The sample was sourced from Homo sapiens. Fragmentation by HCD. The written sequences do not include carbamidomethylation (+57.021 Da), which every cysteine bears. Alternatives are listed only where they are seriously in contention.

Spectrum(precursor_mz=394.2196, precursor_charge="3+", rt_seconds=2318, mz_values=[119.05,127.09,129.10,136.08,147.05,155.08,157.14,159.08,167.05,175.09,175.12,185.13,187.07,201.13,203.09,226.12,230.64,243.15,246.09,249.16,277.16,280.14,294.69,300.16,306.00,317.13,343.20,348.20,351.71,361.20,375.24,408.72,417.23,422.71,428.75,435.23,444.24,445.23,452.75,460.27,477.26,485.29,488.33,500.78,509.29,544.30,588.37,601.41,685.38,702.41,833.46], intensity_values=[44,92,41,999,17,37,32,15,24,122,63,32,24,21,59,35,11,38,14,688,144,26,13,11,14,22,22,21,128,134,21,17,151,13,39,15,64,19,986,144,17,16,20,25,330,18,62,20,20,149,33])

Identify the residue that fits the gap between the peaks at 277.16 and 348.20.
They sit 71.04 apart, and that matches alanine (A) (residue mass 71.04).

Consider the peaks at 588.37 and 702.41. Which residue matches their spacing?
Here the gap is 114.04, a match for asparagine (N) with its residue mass of 114.04.

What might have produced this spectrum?
YLAMNKLTNI (confident)

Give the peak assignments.
ion	m/z
y4	460.27
y5	588.37
y5++	294.69
y6	702.41
y6++	351.71
y7	833.46
y7++	417.23
y8++	452.75
y9++	509.29
b2	277.16
b3	348.20
y6-NH3	685.38
y6-NH3++	343.20
y8-NH3++	444.24
y9-NH3++	500.78
b7-H2O++	408.72
a2	249.16
Y immonium	136.08

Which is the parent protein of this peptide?
Histidine--tRNA ligase, cytoplasmic (HARS1, P12081), residues 138 to 147.

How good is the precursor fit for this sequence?
From the calculated m/z, 394.2180, an error of +4.1 ppm follows.

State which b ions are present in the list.
b2 and b3.